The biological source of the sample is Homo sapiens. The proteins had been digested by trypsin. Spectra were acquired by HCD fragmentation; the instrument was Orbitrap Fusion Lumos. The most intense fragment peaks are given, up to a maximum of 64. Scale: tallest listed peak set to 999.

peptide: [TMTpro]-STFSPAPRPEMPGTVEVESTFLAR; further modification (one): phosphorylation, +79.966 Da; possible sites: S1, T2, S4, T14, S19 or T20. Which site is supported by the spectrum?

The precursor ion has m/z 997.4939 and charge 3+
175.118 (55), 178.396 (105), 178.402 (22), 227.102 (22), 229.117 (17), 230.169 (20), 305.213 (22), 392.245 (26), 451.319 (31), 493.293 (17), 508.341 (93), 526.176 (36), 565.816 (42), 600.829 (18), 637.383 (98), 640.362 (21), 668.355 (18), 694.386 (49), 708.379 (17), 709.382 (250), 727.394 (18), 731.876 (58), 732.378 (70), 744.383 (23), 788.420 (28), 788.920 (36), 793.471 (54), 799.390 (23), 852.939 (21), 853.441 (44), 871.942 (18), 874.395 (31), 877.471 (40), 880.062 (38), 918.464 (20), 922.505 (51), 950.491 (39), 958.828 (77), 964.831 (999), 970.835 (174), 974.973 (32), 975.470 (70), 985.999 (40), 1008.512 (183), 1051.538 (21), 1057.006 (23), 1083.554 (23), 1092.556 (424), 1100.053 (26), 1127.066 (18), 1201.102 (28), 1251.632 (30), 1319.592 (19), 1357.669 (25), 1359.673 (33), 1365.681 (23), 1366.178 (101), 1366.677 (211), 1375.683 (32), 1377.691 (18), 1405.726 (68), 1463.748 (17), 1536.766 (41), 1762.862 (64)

Putting the modification on S4 matches b2 at 493.293 and b3 at 640.362; putting it on T2 does not. For b1 at 392.245, b2 at 493.293 and b3 at 640.362, S4 gives a match and placement on S1 gives none. y18^2 at 1008.512, y20^2 at 1092.556 and y13 at 1405.726 can be explained by S4 but not by T14. The modification resides on S4; written in full, [TMTpro]-STFS[Phospho]PAPRPEMPGTVEVESTFLAR.

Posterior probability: 99%
Fragment ions:
  175.118 y1
  227.102 int PE
  229.117 int VE
  305.213 tag ion
  392.245 b1
  493.293 b2
  565.816 b8-98^2
  640.362 b3
  694.386 y6
  709.382 b4-98
  744.383 b11-98^2
  871.942 b14-98^2
  877.471 b6-98
  964.831 p-98^3
  985.999 b16-98^2
  1008.512 y18^2
  1051.538 y9
  1083.554 y20-18^2
  1092.556 y20^2
  1100.053 b18-98^2
  1127.066 y21-98^2
  1405.726 y13
  1536.766 y14
  1762.862 y16